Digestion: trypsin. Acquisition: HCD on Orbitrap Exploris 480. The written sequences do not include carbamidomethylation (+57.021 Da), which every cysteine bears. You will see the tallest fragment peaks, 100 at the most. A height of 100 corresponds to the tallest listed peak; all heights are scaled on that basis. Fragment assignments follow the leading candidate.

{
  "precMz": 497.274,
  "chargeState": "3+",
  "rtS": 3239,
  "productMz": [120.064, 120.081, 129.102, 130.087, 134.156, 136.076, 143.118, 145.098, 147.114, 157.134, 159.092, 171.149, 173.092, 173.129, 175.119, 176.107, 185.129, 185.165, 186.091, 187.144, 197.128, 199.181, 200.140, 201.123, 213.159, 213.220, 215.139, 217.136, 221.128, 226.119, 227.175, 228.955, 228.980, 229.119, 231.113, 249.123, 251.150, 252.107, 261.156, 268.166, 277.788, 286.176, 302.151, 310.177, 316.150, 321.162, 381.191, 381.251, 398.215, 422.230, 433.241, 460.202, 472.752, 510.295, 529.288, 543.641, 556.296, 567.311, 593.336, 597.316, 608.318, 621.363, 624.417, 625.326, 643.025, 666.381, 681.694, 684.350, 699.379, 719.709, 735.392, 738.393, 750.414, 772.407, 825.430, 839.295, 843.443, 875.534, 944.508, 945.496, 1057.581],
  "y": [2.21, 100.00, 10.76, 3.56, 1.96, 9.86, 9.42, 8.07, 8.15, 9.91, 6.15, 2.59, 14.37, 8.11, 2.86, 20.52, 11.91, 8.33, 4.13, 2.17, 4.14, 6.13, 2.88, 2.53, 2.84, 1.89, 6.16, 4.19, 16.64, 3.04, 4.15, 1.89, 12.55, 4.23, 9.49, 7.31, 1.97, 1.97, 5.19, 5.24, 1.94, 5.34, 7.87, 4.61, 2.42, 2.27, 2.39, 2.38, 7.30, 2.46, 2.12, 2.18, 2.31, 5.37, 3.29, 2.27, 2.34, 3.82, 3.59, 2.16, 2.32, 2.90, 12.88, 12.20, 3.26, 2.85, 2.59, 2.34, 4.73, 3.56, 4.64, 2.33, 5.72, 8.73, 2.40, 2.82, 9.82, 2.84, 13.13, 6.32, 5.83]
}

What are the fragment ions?
120.081  imm. F
129.102  y1-H2O
130.087  y1-NH3
145.098  int(TA-CO)
147.114  y1
157.134  int(AL-CO)
173.092  int(TA)
185.129  int(AL)
187.144  int(LT-CO)
197.128  int(LT-H2O)
199.181  int(LL-CO)
215.139  int(LT)
221.128  a2
227.175  int(LL)
231.113  b2-H2O
249.123  b2
251.150  int(LH)
252.107  int(HN)
261.156  y2
268.166  int(TAL-H2O)
286.176  int(TAL)
302.151  b3-H2O
381.191  y3-NH3
398.215  y3
422.230  y7(2+)
433.241  b4
472.752  y8(2+)
529.288  y9(2+)
608.318  y5-NH3
621.363  y11(2+)
772.407  y6
843.443  y7
944.508  y8
1057.581  y9

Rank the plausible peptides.
FTALLTAFNLHNK (0.99)

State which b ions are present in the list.
b2 and b4.

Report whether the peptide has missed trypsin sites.
No missed cleavages.